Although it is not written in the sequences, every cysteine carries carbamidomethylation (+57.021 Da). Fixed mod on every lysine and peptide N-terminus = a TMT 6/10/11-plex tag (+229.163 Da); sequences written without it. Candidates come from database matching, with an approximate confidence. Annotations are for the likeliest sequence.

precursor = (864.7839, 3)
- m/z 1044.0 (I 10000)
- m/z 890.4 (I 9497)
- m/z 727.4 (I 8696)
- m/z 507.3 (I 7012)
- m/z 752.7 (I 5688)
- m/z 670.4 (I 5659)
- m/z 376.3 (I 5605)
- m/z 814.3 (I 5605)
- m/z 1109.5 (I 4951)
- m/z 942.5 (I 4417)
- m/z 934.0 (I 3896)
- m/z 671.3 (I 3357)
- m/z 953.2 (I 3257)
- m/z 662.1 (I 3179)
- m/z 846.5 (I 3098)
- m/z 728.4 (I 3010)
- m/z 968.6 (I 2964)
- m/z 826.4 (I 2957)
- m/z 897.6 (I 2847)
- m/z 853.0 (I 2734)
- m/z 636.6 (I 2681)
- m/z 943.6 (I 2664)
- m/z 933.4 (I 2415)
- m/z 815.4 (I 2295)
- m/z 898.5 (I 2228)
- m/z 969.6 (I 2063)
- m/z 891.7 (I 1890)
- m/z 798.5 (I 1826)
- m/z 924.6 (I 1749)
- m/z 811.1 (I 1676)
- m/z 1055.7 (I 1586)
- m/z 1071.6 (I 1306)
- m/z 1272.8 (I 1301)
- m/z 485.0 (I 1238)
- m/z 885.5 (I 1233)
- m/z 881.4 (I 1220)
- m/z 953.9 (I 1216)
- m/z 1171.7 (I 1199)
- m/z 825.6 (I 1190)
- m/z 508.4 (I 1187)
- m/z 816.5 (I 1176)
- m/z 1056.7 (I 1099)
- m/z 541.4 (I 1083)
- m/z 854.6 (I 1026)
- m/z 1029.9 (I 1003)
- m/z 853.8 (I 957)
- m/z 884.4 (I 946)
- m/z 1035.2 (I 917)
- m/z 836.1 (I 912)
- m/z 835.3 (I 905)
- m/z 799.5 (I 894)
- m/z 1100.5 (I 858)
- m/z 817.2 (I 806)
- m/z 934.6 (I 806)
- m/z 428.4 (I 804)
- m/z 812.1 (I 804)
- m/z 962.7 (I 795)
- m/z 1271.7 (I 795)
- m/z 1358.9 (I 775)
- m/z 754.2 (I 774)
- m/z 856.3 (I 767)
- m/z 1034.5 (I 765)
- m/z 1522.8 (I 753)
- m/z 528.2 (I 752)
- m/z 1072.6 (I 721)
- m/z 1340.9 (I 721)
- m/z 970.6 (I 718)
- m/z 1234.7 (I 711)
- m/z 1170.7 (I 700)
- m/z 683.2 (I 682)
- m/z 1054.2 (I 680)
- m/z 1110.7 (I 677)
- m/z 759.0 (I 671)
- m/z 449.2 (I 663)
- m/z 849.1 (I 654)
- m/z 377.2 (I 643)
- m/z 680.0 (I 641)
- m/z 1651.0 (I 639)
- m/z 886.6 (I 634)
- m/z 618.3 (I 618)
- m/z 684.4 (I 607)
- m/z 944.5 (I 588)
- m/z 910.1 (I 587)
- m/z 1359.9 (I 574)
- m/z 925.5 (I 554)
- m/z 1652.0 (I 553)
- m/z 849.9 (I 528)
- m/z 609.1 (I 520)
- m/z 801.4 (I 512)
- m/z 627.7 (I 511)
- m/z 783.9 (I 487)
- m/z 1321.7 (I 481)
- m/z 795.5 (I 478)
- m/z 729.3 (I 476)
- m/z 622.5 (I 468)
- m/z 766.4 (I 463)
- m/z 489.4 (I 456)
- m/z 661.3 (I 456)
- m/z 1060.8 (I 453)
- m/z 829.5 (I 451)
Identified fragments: 376.3 (y1+), 377.2 (y1+ 13C), 428.4 (b2+), 485.0 (b7++), 489.4 (y2-H2O+), 507.3 (y2+), 508.4 (y2+ 13C), 541.4 (b3+), 636.6 (b10++), 661.3 (y10++), 670.4 (y3+), 680.0 (b11++), 727.4 (y4+), 728.4 (y4+ 13C), 752.7 (b12-H2O++), 798.5 (b5+), 799.5 (b5+ 13C), 814.3 (y5+), 815.4 (y5+ 13C), 826.4 (b13++), 854.6 (b14++), 885.5 (y6+), 886.6 (y6+ 13C), 890.4 (b15++), 897.6 (b6+), 933.4 (b16++), 942.5 (y7+), 943.6 (y7+ 13C), 953.2 (b17-H2O++ or y16-H2O++), 968.6 (b7+), 969.6 (b7+ 13C), 1034.5 (b18-H2O++), 1044.0 (b18++), 1055.7 (b8+), 1056.7 (b8+ 13C), 1071.6 (y8+), 1072.6 (y8+ 13C), 1109.5 (b19++), 1170.7 (b9+), 1234.7 (y9+), 1271.7 (b10+), 1321.7 (y10+), 1358.9 (b11+), 1359.9 (b11+ 13C), 1651.0 (b13+), 1652.0 (b13+ 13C)
Suggested sequence: VVIEQVASDTSYEGASGYMK 99%
PTMs: only the fixed ones | Calculated mass: 2591.3195 Da | Precursor mass error: +4.0 ppm | Intensity explained: 67% | Cleavages seen: 17 of 19 | Protein: TatD-related DNase (PAPYR_7304, A0ABQ8UGM0) | Residues: 369-388 | Neutral mass: 2591.330 Da | Residues whose order the peaks leave open: V1-V2, E4-Q5

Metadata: Biological source: Paratrimastix pyriformis. Experimental condition: material: cells; tmt channels: differential centrifugation subcellular fractions (LOPIT). The peptides result from digestion with trypsin. Instrument: Orbitrap Fusion; fragmentation: CID. Fragment tolerance: 0.5 m/z.